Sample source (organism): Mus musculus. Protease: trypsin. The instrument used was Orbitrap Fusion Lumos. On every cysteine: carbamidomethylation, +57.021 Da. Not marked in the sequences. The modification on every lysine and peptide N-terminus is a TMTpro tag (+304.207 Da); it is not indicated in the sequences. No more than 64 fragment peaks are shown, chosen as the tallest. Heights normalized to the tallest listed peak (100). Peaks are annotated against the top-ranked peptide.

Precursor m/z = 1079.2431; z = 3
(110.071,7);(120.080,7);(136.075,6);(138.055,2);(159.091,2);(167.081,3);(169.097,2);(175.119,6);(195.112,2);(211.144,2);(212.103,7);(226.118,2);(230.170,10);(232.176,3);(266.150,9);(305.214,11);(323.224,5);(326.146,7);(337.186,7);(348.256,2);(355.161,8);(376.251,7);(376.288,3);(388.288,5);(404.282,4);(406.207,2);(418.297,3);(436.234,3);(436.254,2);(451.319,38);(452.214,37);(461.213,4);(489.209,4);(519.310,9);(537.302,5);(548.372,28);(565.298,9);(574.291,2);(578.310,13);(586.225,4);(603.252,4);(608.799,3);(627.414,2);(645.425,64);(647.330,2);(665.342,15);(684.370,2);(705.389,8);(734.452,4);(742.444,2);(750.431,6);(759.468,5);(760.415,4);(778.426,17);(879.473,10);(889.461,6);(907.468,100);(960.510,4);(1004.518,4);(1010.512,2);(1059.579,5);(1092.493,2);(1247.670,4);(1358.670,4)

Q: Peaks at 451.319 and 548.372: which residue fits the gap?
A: gap=97.053; residue=proline (P); residue mass=97.053

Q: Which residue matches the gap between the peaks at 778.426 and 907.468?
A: Gap: 129.042 | Match: glutamate (E) | Residue mass: 129.043

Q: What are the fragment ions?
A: 451.319 is y1 +K | 548.372 is y2 +P | 645.425 is y3 +P | 759.468 is y4 +N | 1247.670 is y8 | 376.251 is b1 +A | 578.310 is b3 +SD | 665.342 is b4 +S | 778.426 is b5 +L | 907.468 is b6 +E | 1004.518 is b7 +P | 1358.670 is b11 | 627.414 is y3-H2O | 742.444 is y4-NH3 | 647.330 is b4-H2O | 760.415 is b5-H2O | 889.461 is b6-H2O | 348.256 is a1 | 750.431 is a5 | 879.473 is a6 | 169.097 is PA internal | 195.112 is PP internal | 211.144 is LP internal | 212.103 is PN internal | 266.150 is PPA internal | 326.146 is PNN internal | 337.186 is PPAA internal | 355.161 is PAAD internal | 452.214 is PPAAD internal | 489.209 is PNNY internal | 565.298 is PPAADL internal | 603.252 is PNNYN internal | 120.080 is imm. F | 136.075 is imm. Y | 305.214 is intact tag

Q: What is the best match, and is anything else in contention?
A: ASDSLEPPAADLFTGVLPNNYNPPK
Estimated confidence: almost certain

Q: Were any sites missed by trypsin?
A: None.

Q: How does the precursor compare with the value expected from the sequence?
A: Calc. m/z 1079.2425, error +0.5 ppm.